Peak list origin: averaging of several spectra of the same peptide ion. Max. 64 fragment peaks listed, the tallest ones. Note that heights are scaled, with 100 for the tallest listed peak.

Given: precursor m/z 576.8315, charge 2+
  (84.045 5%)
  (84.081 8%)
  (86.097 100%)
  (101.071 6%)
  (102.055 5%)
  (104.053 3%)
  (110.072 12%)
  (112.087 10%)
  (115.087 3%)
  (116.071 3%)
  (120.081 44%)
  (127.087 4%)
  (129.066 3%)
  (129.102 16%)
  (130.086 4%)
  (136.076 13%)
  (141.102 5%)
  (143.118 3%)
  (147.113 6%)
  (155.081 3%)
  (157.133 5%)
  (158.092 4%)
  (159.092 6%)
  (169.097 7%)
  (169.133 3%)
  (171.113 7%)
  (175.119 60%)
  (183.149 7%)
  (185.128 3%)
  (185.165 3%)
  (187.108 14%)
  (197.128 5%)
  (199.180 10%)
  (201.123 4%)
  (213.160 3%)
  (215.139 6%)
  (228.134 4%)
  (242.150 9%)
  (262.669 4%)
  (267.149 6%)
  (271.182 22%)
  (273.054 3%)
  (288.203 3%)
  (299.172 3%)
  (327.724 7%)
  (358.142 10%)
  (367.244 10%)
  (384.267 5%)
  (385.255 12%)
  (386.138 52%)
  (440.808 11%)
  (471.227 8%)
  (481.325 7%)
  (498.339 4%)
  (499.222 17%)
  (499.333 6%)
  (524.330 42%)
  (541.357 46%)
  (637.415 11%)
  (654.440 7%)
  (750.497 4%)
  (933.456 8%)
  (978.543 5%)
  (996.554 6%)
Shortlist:
1) C[Pyro-carbamidomethyl]ELLIPIRR | confident
Bonds covered: 5 of 8
Matched peaks: Imm-E-H2O 84.045; Imm-L/I 86.097; Imm-E 102.055; Imm-R-NH3 112.087; y1-NH3 158.092; y1 175.119; y4-NH3 2+ 262.669; y4 2+ 271.182; b2 273.054; y5 2+ 327.724; a3 358.142; int(PIR) 367.244; y6 2+ 384.267; b3 386.138; y7 2+ 440.808; a4 471.227; b4 499.222; y4-NH3 524.330; y4 541.357; y5-NH3 637.415; y5 654.440; y6-NH3 750.497; b8 978.543

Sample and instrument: The sample was sourced from Escherichia coli. Fragmentation by HCD.